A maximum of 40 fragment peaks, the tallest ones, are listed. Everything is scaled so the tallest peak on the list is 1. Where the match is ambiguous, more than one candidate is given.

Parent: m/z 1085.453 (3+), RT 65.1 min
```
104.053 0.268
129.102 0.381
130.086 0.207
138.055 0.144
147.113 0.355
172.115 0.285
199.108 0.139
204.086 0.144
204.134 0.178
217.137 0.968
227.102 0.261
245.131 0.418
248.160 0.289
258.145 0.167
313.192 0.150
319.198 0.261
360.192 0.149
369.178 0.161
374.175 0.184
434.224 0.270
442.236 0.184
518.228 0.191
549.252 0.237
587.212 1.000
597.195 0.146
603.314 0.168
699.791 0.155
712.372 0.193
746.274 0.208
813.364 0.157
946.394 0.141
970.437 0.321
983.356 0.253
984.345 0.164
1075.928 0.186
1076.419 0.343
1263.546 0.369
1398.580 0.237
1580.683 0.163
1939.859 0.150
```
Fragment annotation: 104.053 [imm. M] | 129.102 [y1-H2O] | 130.086 [y1-NH3] | 147.113 [y1] | 199.108 [int(PE-CO)] | 204.134 [y2] | 217.137 [a2] | 227.102 [int(PE)] | 245.131 [b2] | 258.145 [int(SGL)] | 360.192 [int(PYV)] | 374.175 [b3] | 518.228 [b5] | 587.212 [int(PEMND)] | 699.791 [y12(2+)] | 712.372 [y6] | 970.437 [b9-H2O] | 1263.546 [y22-H3PO4(2+)] | 1398.580 [y12] | 1580.683 [y14-H3PO4] | 1939.859 [y17-H3PO4]
Possible sequences:
  MLESGLPEMNDPYVLS[Phospho]PEDDDDHQKDGK [highly likely, 85%]
Monoisotopic mass: 3253.3469 Da; Backbone bonds with an ion: 7 of 27; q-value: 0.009; Protein's organism: Homo sapiens; Neutral mass: 3253.337 Da

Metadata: Species: Homo sapiens. Sample conditions: extract: RIME chromatin immunoprecipitation. Peptides were generated by digestion with trypsin. Which instrument and fragmentation? Q Exactive and HCD.